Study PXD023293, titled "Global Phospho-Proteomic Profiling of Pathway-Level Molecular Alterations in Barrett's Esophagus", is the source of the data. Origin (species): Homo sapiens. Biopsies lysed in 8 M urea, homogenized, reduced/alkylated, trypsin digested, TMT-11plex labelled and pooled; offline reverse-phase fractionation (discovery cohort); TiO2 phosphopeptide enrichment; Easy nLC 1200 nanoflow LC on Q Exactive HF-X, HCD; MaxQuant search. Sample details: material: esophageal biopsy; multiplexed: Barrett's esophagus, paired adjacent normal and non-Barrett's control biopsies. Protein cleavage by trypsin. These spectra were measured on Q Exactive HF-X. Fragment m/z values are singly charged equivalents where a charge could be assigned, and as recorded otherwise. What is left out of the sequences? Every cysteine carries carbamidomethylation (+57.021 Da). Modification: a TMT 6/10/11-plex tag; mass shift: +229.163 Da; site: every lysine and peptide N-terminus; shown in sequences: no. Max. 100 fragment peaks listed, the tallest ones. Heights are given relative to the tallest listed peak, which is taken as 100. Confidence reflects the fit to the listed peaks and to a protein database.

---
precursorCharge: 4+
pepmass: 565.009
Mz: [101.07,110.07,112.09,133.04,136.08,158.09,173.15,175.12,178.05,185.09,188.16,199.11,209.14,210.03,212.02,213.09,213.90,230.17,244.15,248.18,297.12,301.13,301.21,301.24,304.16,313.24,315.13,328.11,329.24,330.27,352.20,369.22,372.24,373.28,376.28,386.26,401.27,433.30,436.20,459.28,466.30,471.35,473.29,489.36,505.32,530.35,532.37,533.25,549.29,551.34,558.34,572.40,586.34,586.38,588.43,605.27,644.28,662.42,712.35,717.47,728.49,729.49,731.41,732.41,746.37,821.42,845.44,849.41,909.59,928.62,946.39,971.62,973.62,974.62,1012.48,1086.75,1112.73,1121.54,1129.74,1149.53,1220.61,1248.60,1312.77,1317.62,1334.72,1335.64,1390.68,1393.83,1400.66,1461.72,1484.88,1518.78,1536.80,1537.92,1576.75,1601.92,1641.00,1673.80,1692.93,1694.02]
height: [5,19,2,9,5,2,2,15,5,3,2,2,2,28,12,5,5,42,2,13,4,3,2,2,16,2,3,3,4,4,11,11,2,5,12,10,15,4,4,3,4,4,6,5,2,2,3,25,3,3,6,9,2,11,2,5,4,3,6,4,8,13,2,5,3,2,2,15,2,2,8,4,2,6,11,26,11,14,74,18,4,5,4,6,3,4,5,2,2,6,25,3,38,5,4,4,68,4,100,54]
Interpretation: SMTYHYHVSTCQPTCR
ID confidence: highly likely
Elemental formula: C92[13C]4H146N27[15N]O29S3
Calculated mass: 2256.0077 Da
Explained intensity: 22%
Cleavages seen: 10 of 15
Species: Homo sapiens
Residues whose order the peaks leave open: S1-T3, T10-Q12, T14-C15
Assignments: intact tag = 230.17, y4 = 533.25, immonium H = 110.07, b7 = 1149.53, b5 = 849.41, y1 = 175.12, a7 = 1121.54, b6 = 1012.48, immonium C(cam) = 133.04, b9-H2O = 1317.62, b4 = 712.35, immonium Q = 101.07, b8 = 1248.60, immonium Y = 136.08, b9 = 1335.64, y3 = 436.20, y5-NH3 = 644.28, a8 = 1220.61, b3 = 549.29, y1-NH3 = 158.09, a5 = 821.42, immonium R-NH3 = 112.09